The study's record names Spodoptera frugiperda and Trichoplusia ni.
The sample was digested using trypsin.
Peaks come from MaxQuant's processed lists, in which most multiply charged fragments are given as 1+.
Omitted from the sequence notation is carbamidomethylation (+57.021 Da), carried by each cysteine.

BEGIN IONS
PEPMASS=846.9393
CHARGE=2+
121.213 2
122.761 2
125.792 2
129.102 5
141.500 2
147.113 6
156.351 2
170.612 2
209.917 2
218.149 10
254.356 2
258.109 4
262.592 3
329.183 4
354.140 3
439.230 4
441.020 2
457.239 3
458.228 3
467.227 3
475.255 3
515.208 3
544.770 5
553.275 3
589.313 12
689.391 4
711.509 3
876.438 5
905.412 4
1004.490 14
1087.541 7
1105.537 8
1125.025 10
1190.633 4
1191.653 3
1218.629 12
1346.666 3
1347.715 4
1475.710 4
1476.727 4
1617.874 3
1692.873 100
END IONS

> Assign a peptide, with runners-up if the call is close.
FGRLDTWQTLQEAK (0.99)

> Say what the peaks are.
* 129.102 = y1-H2O
* 147.113 = y1
* 218.149 = y2
* 329.183 = y3-H2O
* 457.239 = y4-H2O
* 458.228 = y4-NH3
* 475.255 = y4
* 544.770 = b9-NH3^2+
* 553.275 = b9^2+
* 589.313 = b5
* 689.391 = y6
* 876.438 = b7
* 1004.490 = b8
* 1087.541 = b9-H2O
* 1105.537 = b9
* 1190.633 = a10
* 1218.629 = b10
* 1346.666 = b11
* 1475.710 = b12
* 1692.873 = parent

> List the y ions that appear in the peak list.
y1, y2, y4 and y6.

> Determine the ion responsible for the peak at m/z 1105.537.
The identity of the m/z 1105.537 peak is b9: the first 9 residues (FGRLDTWQT), charge 1+.

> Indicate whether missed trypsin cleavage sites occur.
Missed cleavage count: 1; located after R3.